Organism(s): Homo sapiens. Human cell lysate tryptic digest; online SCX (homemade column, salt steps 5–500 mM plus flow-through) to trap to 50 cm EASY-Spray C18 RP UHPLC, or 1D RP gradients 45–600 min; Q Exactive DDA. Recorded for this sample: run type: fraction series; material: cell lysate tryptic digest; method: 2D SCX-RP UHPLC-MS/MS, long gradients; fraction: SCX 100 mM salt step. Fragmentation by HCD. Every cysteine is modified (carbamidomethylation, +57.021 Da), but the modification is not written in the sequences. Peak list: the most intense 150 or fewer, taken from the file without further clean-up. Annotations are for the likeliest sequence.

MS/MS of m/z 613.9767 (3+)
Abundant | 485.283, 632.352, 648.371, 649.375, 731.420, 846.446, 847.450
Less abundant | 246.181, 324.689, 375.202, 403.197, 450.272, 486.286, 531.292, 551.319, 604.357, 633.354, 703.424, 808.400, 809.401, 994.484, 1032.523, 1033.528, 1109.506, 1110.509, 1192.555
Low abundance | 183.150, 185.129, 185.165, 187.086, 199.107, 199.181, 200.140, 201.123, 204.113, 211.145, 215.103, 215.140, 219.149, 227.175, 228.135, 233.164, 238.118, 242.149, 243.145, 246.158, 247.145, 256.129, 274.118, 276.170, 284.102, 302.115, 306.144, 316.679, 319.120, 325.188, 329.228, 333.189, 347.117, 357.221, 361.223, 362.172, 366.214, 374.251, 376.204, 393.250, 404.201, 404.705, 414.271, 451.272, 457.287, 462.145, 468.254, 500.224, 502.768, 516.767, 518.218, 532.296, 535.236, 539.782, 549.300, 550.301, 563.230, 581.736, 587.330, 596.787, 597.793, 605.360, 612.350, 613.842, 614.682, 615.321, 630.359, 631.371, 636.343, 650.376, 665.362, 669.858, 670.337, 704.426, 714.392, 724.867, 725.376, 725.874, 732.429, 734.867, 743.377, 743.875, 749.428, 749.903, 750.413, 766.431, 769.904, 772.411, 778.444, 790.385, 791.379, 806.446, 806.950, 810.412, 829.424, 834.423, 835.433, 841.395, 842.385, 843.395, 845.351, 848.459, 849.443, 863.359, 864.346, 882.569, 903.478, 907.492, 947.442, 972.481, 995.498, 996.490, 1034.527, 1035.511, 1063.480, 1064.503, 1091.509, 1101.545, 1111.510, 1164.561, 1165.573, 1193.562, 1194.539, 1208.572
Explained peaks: y2 +KV at 246.18 | y3 +F at 393.25 | y4 +G at 450.27 | y5 +T at 551.32 | y6 +P at 648.37 | y6++ at 324.69 | y7 +C at 808.40 | y7++ at 404.71 | y8 +W at 994.48 | y9 +D at 1109.51 | y10 +V at 1208.57 | b3 +RSI at 357.22 | b4 +Q at 485.28 | b4++ at 243.15 | b5 +F at 632.35 | b5++ at 316.68 | b6 +V at 731.42 | b6++ at 366.21 | b7 +D at 846.45 | b8 +W at 1032.52 | b8++ at 516.77 | b9 +C at 1192.56 | b9++ at 596.79 | y6-H2O at 630.36 | y7-H2O at 790.39 | y7-NH3 at 791.38 | b4-NH3 at 468.25 | b6-NH3 at 714.39 | b7-NH3 at 829.42 | a3 at 329.23 | a4 at 457.29 | a5 at 604.36 | a6 at 703.42 | a9 at 1164.56 | int. PT at 199.11 | int. SI at 201.12 | int. VD at 215.10 | int. FV-CO at 219.15 | int. PTG-H2O at 238.12 | int. IQ at 242.15 | int. FV at 247.15 | int. PTG at 256.13 | int. DW-CO at 274.12 | int. FK at 276.17 | int. DW at 302.12 | int. TGF at 306.14 | int. WC-CO at 319.12 | int. GFK at 333.19 | int. WC at 347.12 | int. FVD at 362.17 | int. QFV at 375.20 | int. PTGF at 403.20 | int. DWC at 462.15 | int. PTGFK at 531.29 | y6++ M+1 at 325.19 | int. QFV M+1 at 376.20 | int. PTGF M+1 at 404.20 | y4 M+1 at 451.27 | b4 M+1 at 486.29 | int. PTGFK M+1 at 532.30 | a5 M+1 at 605.36 | b5 M+1 at 633.35 | y6 M+1 at 649.38 | y6 M+2 at 650.38 | a6 M+1 at 704.43 | b6 M+1 at 732.43 | y7 M+1 at 809.40 | b7 M+1 at 847.45 | b7 M+2 at 848.46 | b8 M+1 at 1033.53 | b8 M+2 at 1034.53 | y9 M+1 at 1110.51 | y9 M+2 at 1111.51 | a9 M+1 at 1165.57 | b9 M+1 at 1193.56
Matches:
#1 RSIQFVDWCPTGFKV, probability 0.99
Mods: only the fixed ones
Calculated mass: 1838.9138 Da
Precursor mass error: -3.0 ppm
Share of listed intensity explained: 82%